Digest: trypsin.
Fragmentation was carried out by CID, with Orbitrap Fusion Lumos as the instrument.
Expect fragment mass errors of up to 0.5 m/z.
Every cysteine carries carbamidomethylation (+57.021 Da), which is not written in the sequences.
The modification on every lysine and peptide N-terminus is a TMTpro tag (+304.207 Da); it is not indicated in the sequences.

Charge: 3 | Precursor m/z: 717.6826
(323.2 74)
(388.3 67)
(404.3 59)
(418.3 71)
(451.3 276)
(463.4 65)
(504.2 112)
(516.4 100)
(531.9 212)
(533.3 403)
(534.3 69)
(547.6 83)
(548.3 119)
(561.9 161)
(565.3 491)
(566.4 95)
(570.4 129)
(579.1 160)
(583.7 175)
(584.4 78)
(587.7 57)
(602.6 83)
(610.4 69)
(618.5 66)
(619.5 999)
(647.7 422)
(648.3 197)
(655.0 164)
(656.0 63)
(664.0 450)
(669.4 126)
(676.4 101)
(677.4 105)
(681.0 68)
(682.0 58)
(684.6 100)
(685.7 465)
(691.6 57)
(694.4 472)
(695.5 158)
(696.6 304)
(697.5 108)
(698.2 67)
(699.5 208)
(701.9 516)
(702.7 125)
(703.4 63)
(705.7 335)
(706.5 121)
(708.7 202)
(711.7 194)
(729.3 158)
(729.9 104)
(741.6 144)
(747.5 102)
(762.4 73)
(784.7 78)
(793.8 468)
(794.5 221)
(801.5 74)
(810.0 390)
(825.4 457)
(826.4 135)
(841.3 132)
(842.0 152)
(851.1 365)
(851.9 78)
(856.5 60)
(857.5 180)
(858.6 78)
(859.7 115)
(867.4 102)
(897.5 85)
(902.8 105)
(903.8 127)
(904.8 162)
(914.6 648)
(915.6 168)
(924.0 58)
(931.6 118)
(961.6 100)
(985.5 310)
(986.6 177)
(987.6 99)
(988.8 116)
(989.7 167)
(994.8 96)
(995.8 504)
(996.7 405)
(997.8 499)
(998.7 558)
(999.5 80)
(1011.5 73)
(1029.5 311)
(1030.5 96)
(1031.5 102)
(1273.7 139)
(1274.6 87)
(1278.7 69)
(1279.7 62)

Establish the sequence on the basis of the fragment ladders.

The precursor ion at m/z 717.6826 carries charge 3+, so its neutral mass is 2150.026 Da.

y-ion ladder, read starting at the C-terminus, from H2O plus a proton (19.018):
y1 451.3: +432.3 = K(+304.21)
y2 565.3: +114.0 = N
y3 694.4: +129.1 = E
y4 857.5: +163.1 = Y
y5 914.6: +57.1 = G
y6 1029.5: +114.9 = D
Between the last y ion and the whole peptide (MH+): 1121.5 = a gap, left open

b series (read from the N-terminus; start 1.007, a proton):
b1 418.3: +417.3 = L/I with the terminal +304.21
b2 533.3: +115.0 = D
b4 825.4: +292.1 = a gap (could be E + Y, in either order)
b5 985.5: +160.1 = C(+57.02)

Joining the ladders at b 985.5 and y 1029.5: 137.0 = H

Reading, N- to C-terminus: LD[gap 292.1]CHDGYENK (unresolved stretches are given as masses). Leu and Ile weigh the same, so both are written L.

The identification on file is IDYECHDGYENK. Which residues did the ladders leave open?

292.1: YE, 292.106 by calculation
Whole peptide: calculated 2150.024 Da, measured 2150.026.

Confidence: high, 99%
Peak annotations:
418.3 → b1
451.3 → y1
533.3 → b2
534.3 → b2 M+1
561.9 → b6^2+
565.3 → y2
566.4 → y2 M+1
583.7 → y7^2+
610.4 → b7-H2O^2+
619.5 → b7^2+
647.7 → b8^2+
664.0 → y8^2+
677.4 → y3-NH3
694.4 → y3
695.5 → y3 M+1
711.7 → precursor-H2O^3+
729.3 → b9^2+
793.8 → b10^2+
810.0 → y10^2+
825.4 → b4
826.4 → b4 M+1
842.0 → b11-H2O^2+
851.1 → b11^2+
857.5 → y4
858.6 → y4 M+1
867.4 → y11^2+
897.5 → y5-NH3
914.6 → y5
915.6 → y5 M+1
985.5 → b5
986.6 → b5 M+1
1011.5 → y6-H2O
1029.5 → y6
1030.5 → y6 M+1